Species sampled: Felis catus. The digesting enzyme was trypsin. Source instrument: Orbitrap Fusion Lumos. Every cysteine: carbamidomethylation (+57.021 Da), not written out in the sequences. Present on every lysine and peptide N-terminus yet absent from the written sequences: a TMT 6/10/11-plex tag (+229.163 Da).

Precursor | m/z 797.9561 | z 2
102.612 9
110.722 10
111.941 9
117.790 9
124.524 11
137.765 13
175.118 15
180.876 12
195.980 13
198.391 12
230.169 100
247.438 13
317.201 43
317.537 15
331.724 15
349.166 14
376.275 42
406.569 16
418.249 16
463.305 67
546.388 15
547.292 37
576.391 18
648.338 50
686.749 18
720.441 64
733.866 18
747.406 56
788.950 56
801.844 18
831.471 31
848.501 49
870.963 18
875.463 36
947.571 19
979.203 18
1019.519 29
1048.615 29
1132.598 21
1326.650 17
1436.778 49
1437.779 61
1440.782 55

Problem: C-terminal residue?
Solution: It is lysine (K).

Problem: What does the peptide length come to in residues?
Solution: The peptide has 11 residues.

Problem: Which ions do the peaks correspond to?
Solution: 376.275: y_1, 463.305: y_2, 576.391: y_3, 720.441: y_5, 848.501: y_6, 947.571: y_7, 1048.615: y_8, 317.201: b_1, 418.249: b_2, 547.292: b_3, 648.338: b_4, 747.406: b_5, 875.463: b_6, 1019.519: b_8, 1132.598: b_9, 831.471: y_6-NH3, 788.950: precursor-H2O++, 230.169: intact tag

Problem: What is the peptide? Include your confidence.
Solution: STETVQGSISK
Est. probability: 0.99
Other possibilities: n/a

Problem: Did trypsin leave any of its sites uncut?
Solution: Zero missed sites.